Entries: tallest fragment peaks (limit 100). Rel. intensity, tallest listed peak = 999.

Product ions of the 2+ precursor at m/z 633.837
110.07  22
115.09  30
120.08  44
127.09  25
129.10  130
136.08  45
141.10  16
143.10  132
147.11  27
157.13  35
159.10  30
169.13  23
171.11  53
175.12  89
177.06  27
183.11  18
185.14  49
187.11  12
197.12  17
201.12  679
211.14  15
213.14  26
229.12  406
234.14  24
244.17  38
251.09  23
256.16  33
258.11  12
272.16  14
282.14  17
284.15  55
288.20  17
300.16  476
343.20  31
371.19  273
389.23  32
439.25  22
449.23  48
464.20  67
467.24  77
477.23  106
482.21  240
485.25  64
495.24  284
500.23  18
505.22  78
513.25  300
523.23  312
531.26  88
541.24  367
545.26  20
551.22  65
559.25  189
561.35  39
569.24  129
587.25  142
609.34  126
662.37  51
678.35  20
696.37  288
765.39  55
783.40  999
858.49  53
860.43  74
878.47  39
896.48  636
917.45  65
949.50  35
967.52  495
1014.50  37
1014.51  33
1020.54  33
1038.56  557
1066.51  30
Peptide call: DIAALSSYGTIR
Confidence: 99%
Modifications: none; Formula: C55H91N15O19; Monoisotopic mass: 1265.6616 Da; Matched intensity: 57%; Bonds covered: 8 of 11; Termini: one end was not made by the enzyme; Residues whose order the peaks leave open: D1-I2, Y8-T10
What each peak is: 783.40 -> y7, 201.12 -> a2, 896.48 -> y8, 1038.56 -> y10, 967.52 -> y9, 300.16 -> b3, 229.12 -> b2, 696.37 -> y6, 371.19 -> b4, 609.34 -> y5, 175.12 -> y1, 765.39 -> y7-H2O, 136.08 -> imm Y, 878.47 -> y8-H2O, 949.50 -> y9-H2O, 1020.54 -> y10-H2O, 343.20 -> a4, 678.35 -> y6-H2O, 288.20 -> y2, 282.14 -> b3-H2O, 272.16 -> a3

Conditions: Protease used: trypsin.